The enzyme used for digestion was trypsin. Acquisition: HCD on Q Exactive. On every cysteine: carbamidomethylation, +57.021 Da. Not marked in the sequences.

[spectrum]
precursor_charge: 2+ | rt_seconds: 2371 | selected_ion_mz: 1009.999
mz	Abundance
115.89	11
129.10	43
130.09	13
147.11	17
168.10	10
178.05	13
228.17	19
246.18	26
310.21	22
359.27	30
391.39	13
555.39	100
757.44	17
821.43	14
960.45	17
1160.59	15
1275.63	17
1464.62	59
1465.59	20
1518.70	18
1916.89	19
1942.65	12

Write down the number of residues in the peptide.
It contains 18 residues.

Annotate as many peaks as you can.
147.11 y1+ +K; 246.18 y2+ +V; 359.27 y3+ +L; 555.39 y5+ +PV; 757.44 y7+ +SD; 1160.59 y11+; 1275.63 y12+ +D; 1518.70 y14+ +NE; 960.45 y17++ +KLC; 228.17 b2+ +VK; 1464.62 b13+; 129.10 y1-H2O+; 130.09 y1-NH3+; 310.21 internal PVL

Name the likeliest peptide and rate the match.
VKLCNEDGCSVSDPVLVK
Reliability: 99%

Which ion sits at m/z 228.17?
mz=228.17; ion=b2+; description=the first 2 residues (VK), charge 1+

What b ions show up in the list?
b2 and b13.

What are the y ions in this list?
y1, y2, y3, y5, y7, y11, y12, y14 and y17.

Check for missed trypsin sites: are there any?
n = 1; after K2.